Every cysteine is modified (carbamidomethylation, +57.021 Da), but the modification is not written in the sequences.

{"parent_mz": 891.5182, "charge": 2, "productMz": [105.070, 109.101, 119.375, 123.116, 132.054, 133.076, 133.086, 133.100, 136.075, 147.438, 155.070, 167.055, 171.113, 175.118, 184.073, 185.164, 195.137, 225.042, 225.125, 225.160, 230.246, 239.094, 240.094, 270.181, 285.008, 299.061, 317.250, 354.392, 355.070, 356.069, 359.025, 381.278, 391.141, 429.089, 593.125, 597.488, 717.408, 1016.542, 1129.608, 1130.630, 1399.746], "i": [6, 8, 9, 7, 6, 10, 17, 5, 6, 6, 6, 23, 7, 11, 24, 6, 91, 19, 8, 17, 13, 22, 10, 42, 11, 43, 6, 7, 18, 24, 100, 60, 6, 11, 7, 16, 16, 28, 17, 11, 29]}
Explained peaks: y_1 (175.118), y_6 (717.408), y_9 (1016.542), y_14 (1399.746), b_2 (171.113), b_3 (270.181)
First choice: LGVIGGGVIGLELGSVWR
Certainty: 90%
Backbone bonds with an ion: 6 of 17 | Precursor neutral mass: 1781.022 Da | Residues the ladder does not order: L1-G2, G5-I9, G10-E12, L13-W17

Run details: Enzyme: trypsin. Mass spectrometer used: Q Exactive. The peak lists were processed by MaxQuant, which moves fragments of known charge to their 1+ m/z.